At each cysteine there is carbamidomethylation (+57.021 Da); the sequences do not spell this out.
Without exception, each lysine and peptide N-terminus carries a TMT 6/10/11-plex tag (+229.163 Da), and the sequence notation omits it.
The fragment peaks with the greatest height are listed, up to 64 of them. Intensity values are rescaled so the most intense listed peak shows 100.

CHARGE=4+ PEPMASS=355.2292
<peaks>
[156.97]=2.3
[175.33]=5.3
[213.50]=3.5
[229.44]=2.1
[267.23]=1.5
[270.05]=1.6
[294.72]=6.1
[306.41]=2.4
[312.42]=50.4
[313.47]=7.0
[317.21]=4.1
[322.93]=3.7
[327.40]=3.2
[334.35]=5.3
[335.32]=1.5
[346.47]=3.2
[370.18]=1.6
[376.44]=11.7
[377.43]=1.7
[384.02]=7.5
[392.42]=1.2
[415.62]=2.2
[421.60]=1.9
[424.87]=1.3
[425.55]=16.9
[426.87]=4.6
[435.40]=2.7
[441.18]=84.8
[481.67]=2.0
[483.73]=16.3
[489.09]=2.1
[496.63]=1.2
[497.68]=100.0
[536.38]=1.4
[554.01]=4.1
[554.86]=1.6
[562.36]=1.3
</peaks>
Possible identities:
1. ARPVINILHR (98%)
PTMs: only the fixed ones | Intensity explained: 71% | Backbone bonds with an ion: 5 of 9 | From protein: Integrin alpha-3 (Itga3, Q62470) | Position in protein: 463-472 | Taxon: Mus musculus | Residues whose order the peaks leave open: A1-R2, P3-N6
Fragment assignments:
  175.33 y1
  229.44 b2(2+)
  312.42 y2
  425.55 y3
  441.18 b6(2+)
  497.68 b7(2+)
  554.01 b8(2+)

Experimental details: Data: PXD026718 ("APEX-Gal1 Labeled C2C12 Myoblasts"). Sample species: Mus musculus. Sample details: strain: C2C12; material: myoblast cells; treatment: APEX-galectin-1 proximity labeling; extract: streptavidin enrichment of biotinylated proteins. The digesting enzyme was trypsin. MS/MS on Orbitrap Fusion, fragmentation by CID. The fragment scans are low resolution (about ±0.5 m/z).